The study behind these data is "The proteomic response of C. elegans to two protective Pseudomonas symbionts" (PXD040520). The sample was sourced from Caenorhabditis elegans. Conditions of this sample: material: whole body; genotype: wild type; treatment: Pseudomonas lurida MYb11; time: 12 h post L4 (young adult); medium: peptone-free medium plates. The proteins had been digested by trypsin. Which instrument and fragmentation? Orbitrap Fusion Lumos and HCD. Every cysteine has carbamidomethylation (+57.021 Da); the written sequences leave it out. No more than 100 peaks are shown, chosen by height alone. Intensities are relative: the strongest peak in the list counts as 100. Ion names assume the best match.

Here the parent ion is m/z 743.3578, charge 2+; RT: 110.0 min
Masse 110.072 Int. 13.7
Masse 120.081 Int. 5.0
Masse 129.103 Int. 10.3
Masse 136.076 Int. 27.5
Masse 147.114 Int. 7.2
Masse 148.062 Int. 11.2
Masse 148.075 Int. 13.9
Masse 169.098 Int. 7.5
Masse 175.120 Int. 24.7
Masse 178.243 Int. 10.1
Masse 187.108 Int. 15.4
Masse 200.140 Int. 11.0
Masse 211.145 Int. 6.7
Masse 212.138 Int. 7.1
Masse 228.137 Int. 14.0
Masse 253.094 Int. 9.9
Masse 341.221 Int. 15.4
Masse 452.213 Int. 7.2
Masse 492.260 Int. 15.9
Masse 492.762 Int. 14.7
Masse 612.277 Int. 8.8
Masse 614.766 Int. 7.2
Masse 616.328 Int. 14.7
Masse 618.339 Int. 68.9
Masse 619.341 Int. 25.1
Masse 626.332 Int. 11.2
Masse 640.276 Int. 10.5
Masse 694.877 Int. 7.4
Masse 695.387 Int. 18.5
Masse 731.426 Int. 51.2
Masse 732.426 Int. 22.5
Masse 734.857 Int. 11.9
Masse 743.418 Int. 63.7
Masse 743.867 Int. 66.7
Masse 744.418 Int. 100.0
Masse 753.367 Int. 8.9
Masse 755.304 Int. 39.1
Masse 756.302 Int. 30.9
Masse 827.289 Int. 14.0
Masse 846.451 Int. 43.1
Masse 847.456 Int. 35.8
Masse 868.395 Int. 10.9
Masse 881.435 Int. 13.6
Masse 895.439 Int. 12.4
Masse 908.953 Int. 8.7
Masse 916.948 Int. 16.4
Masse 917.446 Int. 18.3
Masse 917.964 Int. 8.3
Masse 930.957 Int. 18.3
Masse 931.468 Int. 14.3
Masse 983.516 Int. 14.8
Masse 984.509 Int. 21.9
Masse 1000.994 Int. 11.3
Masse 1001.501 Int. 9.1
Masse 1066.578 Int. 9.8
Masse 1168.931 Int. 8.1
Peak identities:
ion	m/z
y1	175.120
y5	618.339
y6	731.426
y7	846.451
y8	983.516
y8²⁺	492.260
b5	640.276
b6	755.304
b7	868.395
parent-NH3²⁺	734.857
PA internal	169.098
LP internal	211.145
HD internal	253.094
H immonium	110.072
F immonium	120.081
Y immonium	136.076
y8²⁺ iso1	492.762
y5 iso1	619.341
y6 iso1	732.426
b6 iso1	756.302
y7 iso1	847.456
Leading candidate: (-17.03)-QVYEHDLPAQFR
Estimated probability: 90%
Calculated mass: 1484.7048 Da; Matched intensity: 44%; Protein match: Arf-GAP domain-containing protein (smap-1, O18181)